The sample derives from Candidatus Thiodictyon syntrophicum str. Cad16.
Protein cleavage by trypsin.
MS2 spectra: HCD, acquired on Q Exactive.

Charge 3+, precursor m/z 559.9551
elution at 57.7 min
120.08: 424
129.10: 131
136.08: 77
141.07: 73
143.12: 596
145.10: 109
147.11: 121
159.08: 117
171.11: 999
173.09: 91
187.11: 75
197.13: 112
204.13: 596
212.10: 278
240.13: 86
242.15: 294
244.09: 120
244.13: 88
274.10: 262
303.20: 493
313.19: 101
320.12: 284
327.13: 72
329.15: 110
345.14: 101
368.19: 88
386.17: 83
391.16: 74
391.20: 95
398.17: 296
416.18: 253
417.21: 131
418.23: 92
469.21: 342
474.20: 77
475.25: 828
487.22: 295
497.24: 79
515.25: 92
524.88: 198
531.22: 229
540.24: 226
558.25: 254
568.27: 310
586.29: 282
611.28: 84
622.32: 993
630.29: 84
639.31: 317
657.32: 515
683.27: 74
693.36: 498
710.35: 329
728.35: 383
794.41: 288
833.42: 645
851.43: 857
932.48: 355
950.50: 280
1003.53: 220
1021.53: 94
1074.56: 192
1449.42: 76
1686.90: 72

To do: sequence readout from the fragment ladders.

In neutral form, the 3+ precursor at m/z 559.9551 has a mass of 1676.843 Da.

With water plus a proton (19.018) as the starting point, the y ladder from the C-terminus reads:
y1 147.11: +128.09 = K
y2 204.13: +57.02 = G
y3 303.20: +99.07 = V
y4 418.23: +115.03 = D
y5 475.25: +57.02 = G
y6 622.32: +147.07 = F
y7 693.36: +71.04 = A
y8 794.41: +101.05 = T
y9 851.43: +57.02 = G
y10 950.50: +99.07 = V
y11 1021.53: +71.03 = A
From the last y ion up to MH+: 656.32 = an unresolved gap

The b ladder begins at 1.007 (a proton) and is read from the N-terminus:
b2 171.11: +170.10 = a gap that may be A + V, or G + L/I (this step gives no order)
b3 242.15: +71.04 = A
b ion 515.25: +273.10 = a gap that may be S + W (this step gives no order)
b ion 586.29: +71.04 = A
b ion 657.32: +71.03 = A
b ion 728.35: +71.03 = A

These singly charged ions give only part of the sequence: [170.10]A[273.10]AAAVGTAFGDVGK.

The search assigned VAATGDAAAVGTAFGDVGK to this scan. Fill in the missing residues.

170.10: VA, 170.106 by calculation
273.10: TGD, 273.096 by calculation
Whole peptide: calculated 1676.837 Da, measured 1676.843.

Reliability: confident, 99%
Ions assigned: 120.08 [F immonium] | 129.10 [y1-H2O+] | 141.07 [internal TG-H2O] | 143.12 [a2+] | 145.10 [internal AT-CO] | 147.11 [y1+] | 159.08 [internal TG] | 171.11 [b2+] | 173.09 [internal AT] | 187.11 [y2-NH3+] | 204.13 [y2+] | 242.15 [b3+] | 244.09 [internal GDA] | 244.13 [internal AAT] | 274.10 [internal TGD] | 303.20 [y3+] | 313.19 [internal AAAV] | 320.12 [internal FGD] | 329.15 [internal DAAA] | 345.14 [internal ATGD] | 391.16 [internal AFGD] | 417.21 [y9-H2O++] | 418.23 [y4+] | 475.25 [y5+] | 497.24 [b6-H2O+] | 515.25 [b6+] | 568.27 [b7-H2O+] | 586.29 [b7+] | 622.32 [y6+] | 639.31 [b8-H2O+] | 657.32 [b8+] | 693.36 [y7+] | 710.35 [b9-H2O+] | 728.35 [b9+] | 794.41 [y8+] | 833.42 [y9-H2O+] | 851.43 [y9+] | 932.48 [y10-H2O+] | 950.50 [y10+] | 1003.53 [y11-H2O+] | 1021.53 [y11+] | 1074.56 [y12-H2O+]